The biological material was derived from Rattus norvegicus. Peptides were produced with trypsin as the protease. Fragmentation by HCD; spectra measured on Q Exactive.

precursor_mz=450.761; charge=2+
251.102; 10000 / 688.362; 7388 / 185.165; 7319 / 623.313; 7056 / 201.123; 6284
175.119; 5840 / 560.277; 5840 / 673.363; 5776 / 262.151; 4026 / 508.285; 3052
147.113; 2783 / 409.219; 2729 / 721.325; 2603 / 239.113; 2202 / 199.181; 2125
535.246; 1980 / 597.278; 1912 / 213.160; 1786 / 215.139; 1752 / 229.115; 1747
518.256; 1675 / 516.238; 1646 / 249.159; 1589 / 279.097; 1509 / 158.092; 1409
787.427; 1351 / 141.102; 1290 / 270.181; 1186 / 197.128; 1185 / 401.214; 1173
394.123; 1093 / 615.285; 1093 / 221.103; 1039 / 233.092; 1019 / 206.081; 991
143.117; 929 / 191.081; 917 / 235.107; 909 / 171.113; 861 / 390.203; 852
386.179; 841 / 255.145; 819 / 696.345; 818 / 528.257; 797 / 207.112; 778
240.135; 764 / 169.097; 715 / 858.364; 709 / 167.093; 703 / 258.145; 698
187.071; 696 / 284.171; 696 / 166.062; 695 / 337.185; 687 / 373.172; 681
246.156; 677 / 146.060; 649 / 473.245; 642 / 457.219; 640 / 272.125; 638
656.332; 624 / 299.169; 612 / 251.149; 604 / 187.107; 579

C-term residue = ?
K, lysine.

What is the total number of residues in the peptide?
Peptide length = 9 residues.

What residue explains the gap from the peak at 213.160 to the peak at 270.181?
Spacing 57.021 -> glycine (G), residue mass 57.021.

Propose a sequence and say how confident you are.
IVGLGAQDK (high)

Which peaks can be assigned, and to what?
y1 147.113, a2 185.165, b2 213.160, b3 270.181, internal GLGA 299.169, y3-NH3 373.172, y5 518.256, y7 688.362, y8 787.427

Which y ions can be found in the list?
y1, y5, y7 and y8.

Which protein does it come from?
Ficolin-1 (Fcn1, Q9WTS8), residues 33 to 41 (other genes whose proteins hold it: 1).